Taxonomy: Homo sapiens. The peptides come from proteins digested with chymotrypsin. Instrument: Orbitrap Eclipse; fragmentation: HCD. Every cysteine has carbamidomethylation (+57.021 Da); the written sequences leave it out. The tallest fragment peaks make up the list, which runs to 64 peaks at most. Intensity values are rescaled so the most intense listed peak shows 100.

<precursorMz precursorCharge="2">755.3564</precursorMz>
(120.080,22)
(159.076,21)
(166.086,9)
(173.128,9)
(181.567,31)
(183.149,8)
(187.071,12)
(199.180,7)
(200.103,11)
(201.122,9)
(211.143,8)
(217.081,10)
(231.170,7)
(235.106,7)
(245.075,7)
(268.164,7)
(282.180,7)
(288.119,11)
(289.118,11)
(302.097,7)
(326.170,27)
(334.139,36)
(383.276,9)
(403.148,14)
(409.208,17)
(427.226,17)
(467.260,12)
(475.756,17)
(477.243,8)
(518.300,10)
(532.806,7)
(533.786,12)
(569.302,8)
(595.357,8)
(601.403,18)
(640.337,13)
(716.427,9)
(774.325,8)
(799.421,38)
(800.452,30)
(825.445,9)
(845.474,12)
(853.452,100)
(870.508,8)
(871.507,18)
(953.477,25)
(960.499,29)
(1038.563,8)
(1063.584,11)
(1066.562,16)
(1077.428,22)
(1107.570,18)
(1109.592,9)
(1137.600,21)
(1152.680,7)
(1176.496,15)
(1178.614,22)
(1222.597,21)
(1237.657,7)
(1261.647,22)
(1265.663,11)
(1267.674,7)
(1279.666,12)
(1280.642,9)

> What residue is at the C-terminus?
L/I (leucine or isoleucine).

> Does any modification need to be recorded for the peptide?
None.

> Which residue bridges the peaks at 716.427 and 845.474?
Between the peaks lies a gap of 129.047, matching glutamate (E), for which the residue mass is 129.043.

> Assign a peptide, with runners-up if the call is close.
TGEDFDEDLRTVL, 99%

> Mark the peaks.
* 960.499 = y(8)
* 120.080 = imm. F
* 159.076 = b(2)
* 1222.597 = y(10)
* 601.403 = y(5)
* 1107.570 = y(9)
* 403.148 = b(4)
* 845.474 = y(7)
* 288.119 = b(3)
* 716.427 = y(6)
* 231.170 = y(2)
Apparently also in the isolation window: IIRPDSGNPLDTVL (2+), giving b(3) 383.276, b(5) 595.357, b(8) 853.452, b(10) 1063.584, b(11) 1178.614, b(12) 1279.666